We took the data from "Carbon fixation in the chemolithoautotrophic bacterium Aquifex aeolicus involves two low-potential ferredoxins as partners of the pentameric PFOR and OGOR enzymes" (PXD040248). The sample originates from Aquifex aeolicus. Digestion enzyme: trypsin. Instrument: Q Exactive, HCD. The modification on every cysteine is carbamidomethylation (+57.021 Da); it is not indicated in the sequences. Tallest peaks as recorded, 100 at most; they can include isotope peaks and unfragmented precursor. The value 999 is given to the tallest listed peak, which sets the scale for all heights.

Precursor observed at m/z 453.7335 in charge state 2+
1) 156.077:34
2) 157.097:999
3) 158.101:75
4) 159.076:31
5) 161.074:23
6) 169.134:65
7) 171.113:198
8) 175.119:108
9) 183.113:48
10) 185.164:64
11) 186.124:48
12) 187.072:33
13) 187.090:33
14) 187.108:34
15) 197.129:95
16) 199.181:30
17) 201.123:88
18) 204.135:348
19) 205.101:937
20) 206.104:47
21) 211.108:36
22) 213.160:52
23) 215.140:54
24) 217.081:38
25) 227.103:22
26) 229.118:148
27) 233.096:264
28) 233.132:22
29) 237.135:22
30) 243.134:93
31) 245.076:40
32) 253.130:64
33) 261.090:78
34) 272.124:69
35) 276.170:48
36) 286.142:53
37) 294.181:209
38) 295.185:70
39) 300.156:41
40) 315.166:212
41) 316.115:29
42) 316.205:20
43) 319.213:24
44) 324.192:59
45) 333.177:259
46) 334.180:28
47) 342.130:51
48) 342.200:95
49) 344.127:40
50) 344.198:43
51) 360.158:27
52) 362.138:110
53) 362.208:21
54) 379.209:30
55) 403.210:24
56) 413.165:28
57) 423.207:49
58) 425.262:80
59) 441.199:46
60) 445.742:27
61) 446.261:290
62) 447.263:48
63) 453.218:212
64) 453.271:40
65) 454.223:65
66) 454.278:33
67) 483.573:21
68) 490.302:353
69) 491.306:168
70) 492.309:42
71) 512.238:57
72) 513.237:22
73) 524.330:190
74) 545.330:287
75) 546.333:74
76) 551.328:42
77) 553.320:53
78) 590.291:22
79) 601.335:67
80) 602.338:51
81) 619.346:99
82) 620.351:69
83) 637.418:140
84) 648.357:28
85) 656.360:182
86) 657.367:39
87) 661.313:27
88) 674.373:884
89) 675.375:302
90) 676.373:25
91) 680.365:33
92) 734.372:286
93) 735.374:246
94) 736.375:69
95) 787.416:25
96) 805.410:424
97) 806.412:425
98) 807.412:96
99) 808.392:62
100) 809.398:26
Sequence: TMEVLEGK - 0.99
Modified residues: none; Chemical formula: C38H67N9O14S; Theoretical neutral mass: 905.4528 Da; Error: -0.4 ppm; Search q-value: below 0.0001; Observed mass: 905.452 Da; Order taken from the database: G7-K8
Assigned peaks: y2 204.14; y3 333.18; y4 446.26; y5 545.33; y6 674.37; y7 805.41; y7²⁺ 403.21; b2 233.10; b3 362.14; y2-H2O 186.12; y2-NH3 187.11; y3-H2O 315.17; y6-H2O 656.36; b3-H2O 344.13; a2 205.10; internal EG-CO 159.08; internal VL-CO 185.16; internal EG 187.07; internal EV-CO 201.12; internal EV-H2O 211.11; internal VL 213.16; internal LE-CO 215.14; internal EV 229.12; internal LE 243.13; internal ME 261.09; internal LEG 300.16; internal EVL-H2O 324.19; internal EVL 342.20; internal MEV 360.16; a2 iso1 206.10; y3 iso1 334.18; y4 iso1 447.26; y5 iso1 546.33; y6-H2O iso1 657.37; y6 iso1 675.38; y6 iso2 676.37; y7 iso1 806.41; y7 iso2 807.41
Likely co-fragmented peptide: VADEPVFK, charge 2, m/z 452.74; its peaks: b2 171.11; b3 286.14; y2 294.18; y4 490.30; b5 512.24; y5 619.35; y6 734.37